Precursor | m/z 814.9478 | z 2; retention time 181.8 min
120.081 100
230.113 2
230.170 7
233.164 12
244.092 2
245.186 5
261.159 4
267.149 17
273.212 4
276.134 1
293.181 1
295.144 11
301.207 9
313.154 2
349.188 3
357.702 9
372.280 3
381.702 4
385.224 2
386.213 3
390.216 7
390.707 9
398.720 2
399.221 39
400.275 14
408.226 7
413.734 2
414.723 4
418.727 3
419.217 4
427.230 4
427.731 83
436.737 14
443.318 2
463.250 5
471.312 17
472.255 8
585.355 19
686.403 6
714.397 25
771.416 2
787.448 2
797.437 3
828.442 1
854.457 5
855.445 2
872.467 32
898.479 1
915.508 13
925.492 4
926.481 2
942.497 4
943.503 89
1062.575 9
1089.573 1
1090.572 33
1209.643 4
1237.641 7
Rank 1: (tmt)-AVANETGAFFFLI - 99%
Bonds covered: 10 of 12; From protein: Transitional endoplasmic reticulum ATPase (VCP, P55072); Precursor neutral mass: 1627.881 Da; Specificity: one end was not made by the enzyme; Stretches of unproven order: T6-G7
Peak labels: 245.186: y2+ +LI | 301.207: b1+ +(tmt)-A | 400.275: b2+ +V | 471.312: b3+ +A | 585.355: b4+ +N | 714.397: b5+ +E | 872.467: b7+ +TG | 943.503: b8+ +A | 1090.572: b9+ +F | 1237.641: b10+ +F | 797.437: b6-H2O+ | 854.457: b7-H2O+ | 855.445: b7-NH3+ | 925.492: b8-H2O+ | 926.481: b8-NH3+ | 273.212: a1+ | 372.280: a2+ | 443.318: a3+ | 686.403: a5+ | 915.508: a8+ | 1062.575: a9+ | 1209.643: a10+ | 230.113: int TGA | 233.164: int FL-CO | 244.092: int NE | 261.159: int FL | 267.149: int FF-CO | 276.134: int GAF | 295.144: int FF | 408.226: int FFL | 120.081: F immonium | 230.170: intact tag

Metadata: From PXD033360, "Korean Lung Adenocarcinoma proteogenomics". Species sampled: Homo sapiens. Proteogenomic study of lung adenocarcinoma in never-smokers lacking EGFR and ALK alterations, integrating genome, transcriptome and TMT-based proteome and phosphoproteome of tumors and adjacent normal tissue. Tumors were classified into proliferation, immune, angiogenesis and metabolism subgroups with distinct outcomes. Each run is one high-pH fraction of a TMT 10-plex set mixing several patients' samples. Sample details: material: lung tissue; clinical group: never-smoker lung adenocarcinoma without EGFR or ALK alteration; extract: tryptic peptides, high-pH reversed-phase fraction, global proteome; fraction: 15. Enzymatic digestion was performed using trypsin. The fragmentation method was HCD, and the measurements were made on Q Exactive.